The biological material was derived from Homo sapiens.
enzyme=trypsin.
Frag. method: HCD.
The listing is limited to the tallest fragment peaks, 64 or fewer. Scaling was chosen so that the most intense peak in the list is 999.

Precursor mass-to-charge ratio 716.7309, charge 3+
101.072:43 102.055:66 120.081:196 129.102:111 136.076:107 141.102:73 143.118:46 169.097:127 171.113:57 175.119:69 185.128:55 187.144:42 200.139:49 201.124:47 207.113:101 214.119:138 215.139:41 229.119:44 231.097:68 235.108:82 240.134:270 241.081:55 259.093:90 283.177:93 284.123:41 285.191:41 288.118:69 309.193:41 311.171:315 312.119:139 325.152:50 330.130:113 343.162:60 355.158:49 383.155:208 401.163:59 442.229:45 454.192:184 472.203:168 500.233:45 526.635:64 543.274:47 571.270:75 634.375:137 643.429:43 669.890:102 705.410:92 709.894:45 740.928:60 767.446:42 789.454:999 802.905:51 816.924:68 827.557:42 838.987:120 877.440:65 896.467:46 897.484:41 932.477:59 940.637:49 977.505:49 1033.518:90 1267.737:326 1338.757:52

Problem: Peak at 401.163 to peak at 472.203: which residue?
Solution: The step is 71.040; alanine (A) has residue mass 71.037 and matches it.

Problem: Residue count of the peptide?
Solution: The peptide has 21 residues.

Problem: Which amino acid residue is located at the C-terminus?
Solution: Arginine [R].

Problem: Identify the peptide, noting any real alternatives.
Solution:
1. EEAAAVPAAAPDDLALLKNLR, probability 0.99

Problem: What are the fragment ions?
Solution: y15++ (789.454); y11 (1267.737); int PAAA (311.171); int PAA (240.134); b4-H2O (383.155); b5-H2O (454.192); b5 (472.203); b3-H2O (312.119); int AAA (214.119); y11++ (634.375); int PA (169.097); y16++ (838.987); b3 (330.130); y12++ (669.890); y13++ (705.410); b2 (259.093); b6 (571.270); int PA-CO (141.102); y1 (175.119); a2 (231.097); a1 (102.055); y14++ (740.928); int EAAA (343.162); b4 (401.163); int AV (171.113); int LA (185.128); b2-H2O (241.081); y12 (1338.757); y8 (940.637); int DL-CO (201.124); a6 (543.274); int AV-CO (143.118); int DL (229.119); y5 (643.429); y7 (827.557); int APD (284.123)